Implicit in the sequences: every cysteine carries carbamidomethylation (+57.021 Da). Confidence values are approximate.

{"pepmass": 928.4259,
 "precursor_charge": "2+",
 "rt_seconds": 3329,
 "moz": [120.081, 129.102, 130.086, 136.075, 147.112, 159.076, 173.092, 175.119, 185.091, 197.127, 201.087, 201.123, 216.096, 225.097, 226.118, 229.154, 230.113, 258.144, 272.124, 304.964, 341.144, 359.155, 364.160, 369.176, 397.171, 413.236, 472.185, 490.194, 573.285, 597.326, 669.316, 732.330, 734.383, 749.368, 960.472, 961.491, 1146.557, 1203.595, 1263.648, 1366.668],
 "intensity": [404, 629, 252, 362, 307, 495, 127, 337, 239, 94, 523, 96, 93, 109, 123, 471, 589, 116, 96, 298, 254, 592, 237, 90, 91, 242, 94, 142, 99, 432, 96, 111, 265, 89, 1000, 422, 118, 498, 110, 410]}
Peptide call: SAAEMYGSVPEHPSPSPL
Conf.: very strong
Theoretical neutral mass: 1854.8458 Da; Error: -4.6 ppm; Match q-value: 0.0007; Observed mass: 1854.837 Da; Cleavage: one end was not made by the enzyme; Order not shown by the fragments: S1-A2, S8-V9, P10-E11, P13-S14, P15-S16, P17-L18
Matched peaks:
136.075: immonium Y
159.076: b2
173.092: internal AE-CO
185.091: internal PS
197.127: internal VP
201.087: internal AE
229.154: y2
230.113: b3
272.124: internal AAE
341.144: b4-H2O
359.155: b4
364.160: internal PEH
369.176: internal PSPS
413.236: y4
472.185: b5-H2O
490.194: b5
597.326: y6
734.383: y7
749.368: y14^2
960.472: y9
1146.557: y11
1203.595: y12
1366.668: y13

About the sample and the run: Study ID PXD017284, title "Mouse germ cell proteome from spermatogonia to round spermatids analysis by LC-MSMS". The sample was sourced from Mus musculus. Conditions of this sample: material: male germ cells; fraction: fraction 1. Protease: trypsin. The spectra come from Q Exactive HF, and fragmentation was by HCD.